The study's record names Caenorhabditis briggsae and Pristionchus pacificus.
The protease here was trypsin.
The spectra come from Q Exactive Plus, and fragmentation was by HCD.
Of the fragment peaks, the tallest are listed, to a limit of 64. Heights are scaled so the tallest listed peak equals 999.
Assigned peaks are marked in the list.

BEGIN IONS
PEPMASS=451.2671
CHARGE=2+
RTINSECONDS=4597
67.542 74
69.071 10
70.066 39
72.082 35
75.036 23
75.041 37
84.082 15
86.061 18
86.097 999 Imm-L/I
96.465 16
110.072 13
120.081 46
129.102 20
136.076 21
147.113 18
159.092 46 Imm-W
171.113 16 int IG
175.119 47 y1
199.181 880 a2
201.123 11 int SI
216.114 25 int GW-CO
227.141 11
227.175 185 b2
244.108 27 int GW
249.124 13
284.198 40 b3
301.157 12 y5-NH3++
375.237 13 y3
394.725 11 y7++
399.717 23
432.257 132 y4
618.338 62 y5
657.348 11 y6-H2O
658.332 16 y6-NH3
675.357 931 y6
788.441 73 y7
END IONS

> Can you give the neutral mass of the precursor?
It comes to 900.520 Da, via (m/z − 1.00728) × 2.

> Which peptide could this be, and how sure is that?
LIGWGSIR (99%)

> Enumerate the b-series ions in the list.
b2 and b3.

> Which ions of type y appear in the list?
y1, y3, y4, y5, y6 and y7.

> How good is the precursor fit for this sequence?
The expected m/z is 451.2663, making the error +1.7 ppm.

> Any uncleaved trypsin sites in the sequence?
None were missed.